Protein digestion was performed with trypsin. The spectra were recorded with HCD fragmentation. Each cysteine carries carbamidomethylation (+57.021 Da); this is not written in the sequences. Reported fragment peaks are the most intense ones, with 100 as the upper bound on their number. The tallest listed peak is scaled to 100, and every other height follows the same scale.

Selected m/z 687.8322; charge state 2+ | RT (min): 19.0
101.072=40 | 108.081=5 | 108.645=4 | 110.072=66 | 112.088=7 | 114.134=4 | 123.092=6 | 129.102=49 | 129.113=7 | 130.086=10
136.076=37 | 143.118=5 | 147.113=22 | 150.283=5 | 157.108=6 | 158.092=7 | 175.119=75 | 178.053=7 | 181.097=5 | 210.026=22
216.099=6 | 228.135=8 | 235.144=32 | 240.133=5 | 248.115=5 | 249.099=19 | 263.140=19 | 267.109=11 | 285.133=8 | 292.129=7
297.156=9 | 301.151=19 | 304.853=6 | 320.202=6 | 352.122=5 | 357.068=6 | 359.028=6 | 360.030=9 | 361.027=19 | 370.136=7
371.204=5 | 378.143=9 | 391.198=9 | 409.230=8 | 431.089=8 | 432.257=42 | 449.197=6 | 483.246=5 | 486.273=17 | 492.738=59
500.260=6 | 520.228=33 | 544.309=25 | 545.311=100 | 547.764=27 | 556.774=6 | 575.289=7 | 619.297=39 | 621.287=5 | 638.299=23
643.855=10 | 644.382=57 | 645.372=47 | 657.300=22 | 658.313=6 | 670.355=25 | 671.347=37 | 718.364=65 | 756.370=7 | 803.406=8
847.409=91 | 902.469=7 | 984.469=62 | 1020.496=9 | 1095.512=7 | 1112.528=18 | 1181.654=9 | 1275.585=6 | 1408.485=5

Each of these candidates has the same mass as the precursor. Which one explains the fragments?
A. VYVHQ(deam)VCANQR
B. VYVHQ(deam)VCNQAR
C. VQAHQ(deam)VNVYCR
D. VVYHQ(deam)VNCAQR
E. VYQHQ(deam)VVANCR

The peptide is VYQHQ(deam)VVANCR (E). The matched b and y ions number 6 for A, 6 for B, 4 for C, 3 for D and 16 for E.

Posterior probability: 99%
Labelled peaks: 101.072 [imm(Q)]; 110.072 [imm(H)]; 112.088 [imm(R-NH3)]; 129.113 [imm(R)]; 136.076 [imm(Y)]; 157.108 [y1-H2O]; 158.092 [y1-NH3]; 175.119 [y1]; 235.144 [a2]; 263.140 [b2]; 267.109 [HQ(deam) internal]; 292.129 [YQ internal]; 391.198 [b3]; 449.197 [y3]; 492.738 [y8 2+]; 520.228 [y4]; 556.774 [y9 2+]; 619.297 [y5]; 638.299 [y10 2+]; 657.300 [b5]; 718.364 [y6]; 756.370 [b6]; 847.409 [y7]; 984.469 [y8]; 1095.512 [y9-NH3]; 1112.528 [y9]; 1275.585 [y10]